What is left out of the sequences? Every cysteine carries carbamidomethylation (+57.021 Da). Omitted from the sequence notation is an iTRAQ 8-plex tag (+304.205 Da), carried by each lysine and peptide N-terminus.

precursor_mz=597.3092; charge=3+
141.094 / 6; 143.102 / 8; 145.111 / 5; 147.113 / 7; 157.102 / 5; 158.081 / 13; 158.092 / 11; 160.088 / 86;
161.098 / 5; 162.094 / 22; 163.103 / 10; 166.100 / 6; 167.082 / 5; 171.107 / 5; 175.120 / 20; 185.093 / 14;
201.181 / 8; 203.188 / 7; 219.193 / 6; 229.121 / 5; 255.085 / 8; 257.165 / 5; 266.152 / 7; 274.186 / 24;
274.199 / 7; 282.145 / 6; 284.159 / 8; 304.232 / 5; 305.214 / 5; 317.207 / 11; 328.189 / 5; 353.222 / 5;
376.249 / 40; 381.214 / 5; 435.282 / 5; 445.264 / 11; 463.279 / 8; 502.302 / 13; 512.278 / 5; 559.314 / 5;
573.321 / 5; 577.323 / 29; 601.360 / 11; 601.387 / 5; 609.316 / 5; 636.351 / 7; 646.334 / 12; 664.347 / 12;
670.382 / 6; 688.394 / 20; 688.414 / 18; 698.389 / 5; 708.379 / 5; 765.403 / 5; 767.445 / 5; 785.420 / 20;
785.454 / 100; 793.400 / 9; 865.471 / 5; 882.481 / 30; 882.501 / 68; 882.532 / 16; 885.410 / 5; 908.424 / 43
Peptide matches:
#1 ASNSEDPPSVVEVR (confidence 99%)
Modifications: only the fixed ones
Chemical formula: C68[13C]7H124N21[15N]O28
Mass error: -5.7 ppm
Protein's organism: Mus musculus
Fragment annotation: y7 = 785.45, y8 = 882.50, b6 = 908.42, b1 = 376.25, b3 = 577.32, y2 = 274.19, y1 = 175.12, y6 = 688.39, internal PS = 185.09, y4 = 502.30, b4-18 = 646.33, b4 = 664.35, b2-18 = 445.26, y1-17 = 158.09, y5 = 601.36, b5 = 793.40, b2 = 463.28, internal PSV = 284.16, internal PSV-18 = 266.15, y6-18 = 670.38, internal PPS = 282.15, internal PS-18 = 167.08, a5 = 765.40, y7-18 = 767.45, y2-17 = 257.17, y8-17 = 865.47, a2 = 435.28, intact tag = 305.21, b3-18 = 559.31, internal PPSV = 381.21

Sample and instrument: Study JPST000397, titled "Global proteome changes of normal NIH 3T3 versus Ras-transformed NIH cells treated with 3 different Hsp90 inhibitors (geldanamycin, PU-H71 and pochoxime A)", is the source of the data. Origin (species): Mus musculus. Conditions of this sample: material: cultured fibroblast cells; time: 24 h treatment; medium: DMEM with 10% fetal bovine serum; mixed in run: normal NIH-3T3 and Ras-transformed NIH-3T3 cells treated with vehicle (DMSO), geldanamycin, PU-H71 or pochoxime A. Digestion enzyme: trypsin. The instrument was TripleTOF 5600.